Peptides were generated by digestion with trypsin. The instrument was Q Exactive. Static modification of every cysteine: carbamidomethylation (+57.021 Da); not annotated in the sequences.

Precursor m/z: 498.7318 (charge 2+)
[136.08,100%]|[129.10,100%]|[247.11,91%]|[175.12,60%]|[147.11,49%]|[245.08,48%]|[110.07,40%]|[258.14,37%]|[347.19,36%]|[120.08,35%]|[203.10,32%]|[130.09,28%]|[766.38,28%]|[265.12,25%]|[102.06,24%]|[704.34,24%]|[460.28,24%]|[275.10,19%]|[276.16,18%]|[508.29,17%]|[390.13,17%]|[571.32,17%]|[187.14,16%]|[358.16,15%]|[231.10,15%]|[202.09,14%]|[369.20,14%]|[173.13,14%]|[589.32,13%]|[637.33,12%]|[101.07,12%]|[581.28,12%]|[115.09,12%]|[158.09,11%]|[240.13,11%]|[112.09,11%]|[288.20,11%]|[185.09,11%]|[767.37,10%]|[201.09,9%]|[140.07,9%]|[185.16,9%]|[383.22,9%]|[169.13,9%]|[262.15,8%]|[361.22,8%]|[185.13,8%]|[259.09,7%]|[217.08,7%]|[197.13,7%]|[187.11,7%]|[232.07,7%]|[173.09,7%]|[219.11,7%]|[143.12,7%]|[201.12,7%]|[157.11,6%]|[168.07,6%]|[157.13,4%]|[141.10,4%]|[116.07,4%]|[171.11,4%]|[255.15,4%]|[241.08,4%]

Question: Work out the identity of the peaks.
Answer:
mz,ion
175.12,y1 +R
262.15,y2 +S
361.22,y3 +V
508.29,y4 +F
637.33,y5 +E
766.38,y6 +E
231.10,b2 +TE
157.11,y1-H2O
158.09,y1-NH3
203.10,a2
102.06,immonium E
112.09,immonium R-NH3
120.08,immonium F

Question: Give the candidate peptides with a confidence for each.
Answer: TEEEFVSR (confidence 90%)
Probably mixed in: EYDELAEK/2 at m/z 498.73, with y1 147.11, y2 276.16, y3 347.19, y4 460.28, y5 589.32, y6 704.34